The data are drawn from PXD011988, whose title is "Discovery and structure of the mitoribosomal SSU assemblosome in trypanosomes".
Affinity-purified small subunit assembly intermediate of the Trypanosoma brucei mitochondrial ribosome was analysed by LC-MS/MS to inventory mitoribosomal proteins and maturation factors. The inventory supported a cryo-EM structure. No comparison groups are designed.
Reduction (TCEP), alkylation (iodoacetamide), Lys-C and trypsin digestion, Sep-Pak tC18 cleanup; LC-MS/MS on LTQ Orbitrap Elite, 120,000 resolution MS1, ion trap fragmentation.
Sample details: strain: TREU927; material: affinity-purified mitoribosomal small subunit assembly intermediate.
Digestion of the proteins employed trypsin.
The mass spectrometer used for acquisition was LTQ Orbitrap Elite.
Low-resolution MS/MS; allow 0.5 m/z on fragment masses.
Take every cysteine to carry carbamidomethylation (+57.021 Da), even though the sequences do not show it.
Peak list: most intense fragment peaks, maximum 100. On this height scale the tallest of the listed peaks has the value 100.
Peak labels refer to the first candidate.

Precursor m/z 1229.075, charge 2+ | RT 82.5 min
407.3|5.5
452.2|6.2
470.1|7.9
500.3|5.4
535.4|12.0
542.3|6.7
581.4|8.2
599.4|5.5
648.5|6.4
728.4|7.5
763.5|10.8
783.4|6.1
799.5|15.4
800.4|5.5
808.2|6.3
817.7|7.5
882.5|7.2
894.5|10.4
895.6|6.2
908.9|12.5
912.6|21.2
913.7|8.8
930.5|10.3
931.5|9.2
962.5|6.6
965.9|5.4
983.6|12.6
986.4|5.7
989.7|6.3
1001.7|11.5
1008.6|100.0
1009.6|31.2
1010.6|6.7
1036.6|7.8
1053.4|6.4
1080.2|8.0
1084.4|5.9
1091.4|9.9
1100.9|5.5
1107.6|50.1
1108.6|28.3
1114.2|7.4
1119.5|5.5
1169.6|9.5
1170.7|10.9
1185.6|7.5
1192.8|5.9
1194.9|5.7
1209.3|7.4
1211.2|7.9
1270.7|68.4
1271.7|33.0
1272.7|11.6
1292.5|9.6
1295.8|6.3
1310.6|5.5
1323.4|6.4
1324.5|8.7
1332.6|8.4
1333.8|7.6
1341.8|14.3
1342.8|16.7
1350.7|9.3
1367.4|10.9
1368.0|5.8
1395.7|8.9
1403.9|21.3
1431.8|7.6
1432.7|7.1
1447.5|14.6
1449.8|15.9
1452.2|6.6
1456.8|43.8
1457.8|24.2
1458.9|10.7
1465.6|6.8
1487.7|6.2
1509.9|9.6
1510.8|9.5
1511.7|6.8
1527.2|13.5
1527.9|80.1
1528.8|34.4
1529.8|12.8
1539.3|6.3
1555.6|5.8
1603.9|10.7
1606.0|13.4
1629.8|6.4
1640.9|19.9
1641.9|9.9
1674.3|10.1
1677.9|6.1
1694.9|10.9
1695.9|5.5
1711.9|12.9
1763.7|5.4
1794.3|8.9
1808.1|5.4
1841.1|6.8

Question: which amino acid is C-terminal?
R, arginine.

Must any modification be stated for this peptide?
None.

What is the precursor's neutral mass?
2456.135 Da, calculated as (m/z − 1.00728) × 2.

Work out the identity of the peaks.
y3 (407.3), b5-H2O (500.3), y4 (535.4), b6-H2O (599.4), y5 (648.5), b7-H2O (728.4), y6 (763.5), b8-H2O (799.5), y7 (894.5), y7 iso1 (895.6), b9-H2O (912.6), b9-H2O iso1 (913.7), b9 (930.5), b10-H2O (983.6), b10 (1001.7), y8 (1008.6), y8 iso1 (1009.6), y9 (1107.6), y9 iso1 (1108.6), b12-H2O (1169.6), y10 (1270.7), y10 iso1 (1271.7), y11 (1341.8), b13 (1350.7), b14-H2O (1431.8), b14-H2O iso1 (1432.7), b14 (1449.8), y12 (1456.8), y12 iso1 (1457.8), y13 (1527.9), y13 iso1 (1528.8), y14 (1640.9), y14 iso1 (1641.9), b16-NH3 (1677.9), b16 (1694.9), b16 iso1 (1695.9), y15 (1711.9), y16 (1841.1)

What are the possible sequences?
ESAETVEAIADAYVNMDLQTMR 0.90